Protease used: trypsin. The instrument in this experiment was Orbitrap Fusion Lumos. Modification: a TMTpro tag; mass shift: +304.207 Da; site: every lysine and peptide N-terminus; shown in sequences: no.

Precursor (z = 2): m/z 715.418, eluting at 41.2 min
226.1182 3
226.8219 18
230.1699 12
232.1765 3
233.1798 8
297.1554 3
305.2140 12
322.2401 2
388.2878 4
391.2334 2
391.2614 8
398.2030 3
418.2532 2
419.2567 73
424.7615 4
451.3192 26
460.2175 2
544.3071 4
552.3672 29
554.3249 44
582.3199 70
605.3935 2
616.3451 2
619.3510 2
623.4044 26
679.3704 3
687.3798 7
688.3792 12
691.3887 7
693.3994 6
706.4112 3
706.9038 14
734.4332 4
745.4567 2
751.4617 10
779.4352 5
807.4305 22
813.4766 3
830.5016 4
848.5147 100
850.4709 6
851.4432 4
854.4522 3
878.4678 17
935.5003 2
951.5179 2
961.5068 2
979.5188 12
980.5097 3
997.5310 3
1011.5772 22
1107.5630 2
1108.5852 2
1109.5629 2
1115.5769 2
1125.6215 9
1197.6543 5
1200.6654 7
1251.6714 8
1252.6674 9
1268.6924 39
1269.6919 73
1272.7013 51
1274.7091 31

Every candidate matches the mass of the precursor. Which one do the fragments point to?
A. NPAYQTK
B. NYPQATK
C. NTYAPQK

Answer B: NYPQATK. b and y ion matches: 6 for A, 13 for B and 5 for C.

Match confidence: 0.99
Identified fragments: 451.3192 y1, 552.3672 y2, 623.4044 y3, 751.4617 y4, 848.5147 y5, 424.7615 y5 2+, 1011.5772 y6, 419.2567 b1, 582.3199 b2, 679.3704 b3, 807.4305 b4, 878.4678 b5, 979.5188 b6, 605.3935 y3-H2O, 734.4332 y4-NH3, 830.5016 y5-H2O, 961.5068 b6-H2O, 391.2614 a1, 554.3249 a2, 779.4352 a4, 850.4709 a5, 951.5179 a6, 706.4112 parent-H2O 2+, 706.9038 parent-NH3 2+, 226.1182 PQ internal, 297.1554 PQA internal, 398.2030 PQAT internal, 460.2175 YPQA internal, 305.2140 tag ion